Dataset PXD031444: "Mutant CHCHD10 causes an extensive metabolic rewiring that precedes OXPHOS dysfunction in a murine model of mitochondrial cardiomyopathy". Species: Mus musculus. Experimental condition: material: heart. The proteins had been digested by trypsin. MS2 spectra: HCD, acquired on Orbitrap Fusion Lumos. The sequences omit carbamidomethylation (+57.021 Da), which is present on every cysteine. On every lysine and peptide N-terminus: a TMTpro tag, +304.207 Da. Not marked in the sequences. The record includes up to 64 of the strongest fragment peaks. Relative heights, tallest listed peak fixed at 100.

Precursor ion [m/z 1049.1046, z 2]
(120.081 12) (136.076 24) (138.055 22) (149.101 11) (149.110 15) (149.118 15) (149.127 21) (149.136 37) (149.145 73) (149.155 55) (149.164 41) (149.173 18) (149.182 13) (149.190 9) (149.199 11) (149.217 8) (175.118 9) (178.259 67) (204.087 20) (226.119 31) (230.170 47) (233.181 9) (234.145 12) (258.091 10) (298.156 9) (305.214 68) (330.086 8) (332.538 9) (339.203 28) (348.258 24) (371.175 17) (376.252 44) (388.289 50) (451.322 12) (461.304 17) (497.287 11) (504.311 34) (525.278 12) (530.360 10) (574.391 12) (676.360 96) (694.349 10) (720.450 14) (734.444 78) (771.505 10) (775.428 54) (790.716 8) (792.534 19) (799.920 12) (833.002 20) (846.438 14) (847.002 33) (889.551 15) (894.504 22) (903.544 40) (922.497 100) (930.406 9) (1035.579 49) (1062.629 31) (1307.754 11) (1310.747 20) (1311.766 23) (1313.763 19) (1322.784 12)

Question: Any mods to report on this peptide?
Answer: None to report.

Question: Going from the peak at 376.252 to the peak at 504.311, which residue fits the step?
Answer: Here the gap is 128.059, a match for glutamine (Q) with its residue mass of 128.059.

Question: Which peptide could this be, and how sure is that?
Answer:
* AQGDVFIKPQLWS 99%

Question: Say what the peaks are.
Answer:
* 1062.629 = y6
* 1322.784 = y8
* 376.252 = b1
* 504.311 = b2
* 676.360 = b4
* 775.428 = b5
* 922.497 = b6
* 1035.579 = b7
* 734.444 = b8 2+
* 847.002 = b10 2+
* 903.544 = b11 2+
* 348.258 = a1
* 894.504 = a6
* 339.203 = internal PQL
* 771.505 = internal IKPQ
* 792.534 = internal VFIK
* 120.081 = immonium F
* 305.214 = tag ion

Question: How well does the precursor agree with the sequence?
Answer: Theoretical m/z 1049.1031; mass error +1.5 ppm.

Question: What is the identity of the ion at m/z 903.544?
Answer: You are looking at b11 2+ at m/z 903.544, which corresponds to the first 11 residues (AQGDVFIKPQL), charge 2+.

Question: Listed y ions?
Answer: y6 and y8.

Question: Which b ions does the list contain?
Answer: b1, b2, b4, b5, b6, b7, b8, b10 and b11.